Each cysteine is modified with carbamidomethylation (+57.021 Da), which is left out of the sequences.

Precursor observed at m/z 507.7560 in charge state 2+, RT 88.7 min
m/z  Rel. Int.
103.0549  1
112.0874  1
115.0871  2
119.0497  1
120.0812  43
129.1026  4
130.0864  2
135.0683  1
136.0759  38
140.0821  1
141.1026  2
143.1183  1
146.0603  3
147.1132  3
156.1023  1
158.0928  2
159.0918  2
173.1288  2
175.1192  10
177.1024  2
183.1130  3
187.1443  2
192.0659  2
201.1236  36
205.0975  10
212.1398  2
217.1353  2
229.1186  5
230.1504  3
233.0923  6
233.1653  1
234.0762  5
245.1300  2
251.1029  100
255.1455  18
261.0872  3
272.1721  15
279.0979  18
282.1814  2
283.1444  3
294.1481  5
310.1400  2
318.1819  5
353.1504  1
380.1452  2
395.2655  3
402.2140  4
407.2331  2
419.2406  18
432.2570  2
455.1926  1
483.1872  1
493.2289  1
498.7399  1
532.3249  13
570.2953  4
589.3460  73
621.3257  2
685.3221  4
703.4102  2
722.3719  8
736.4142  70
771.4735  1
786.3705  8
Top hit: N[+0.9840]YFGLFPR
How sure: secure
Modified residues: deamidation on N1
Elemental formula: C50H67N11O12
Calculated monoisotopic mass: 1013.4971 Da
Precursor mass error: +0.4 ppm
Bonds covered: 6 of 7
Taxon: Homo sapiens
Order taken from the database: N1-Y2
Fragment ions: 112.0874 = imm(R-NH3), 120.0812 = imm(F), 136.0759 = imm(Y), 158.0928 = y1-NH3, 175.1192 = y1, 177.1024 = int FG-CO, 205.0975 = int FG, 217.1353 = int FP-CO, 245.1300 = int FP, 251.1029 = a2, 255.1455 = y2-NH3, 261.0872 = b2-H2O, 272.1721 = y2, 279.0979 = b2, 318.1819 = int FGL, 402.2140 = y3-NH3, 419.2406 = y3, 455.1926 = a4, 483.1872 = b4, 532.3249 = y4, 589.3460 = y5, 736.4142 = y6

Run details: Taxon: Homo sapiens. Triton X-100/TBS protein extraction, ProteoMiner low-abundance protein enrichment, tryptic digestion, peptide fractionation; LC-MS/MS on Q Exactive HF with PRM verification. Experimental condition: material: bladder tissue; method: LC-MS/MS, Q Exactive HF. The protease used was trypsin. MS2 fragmentation method: HCD.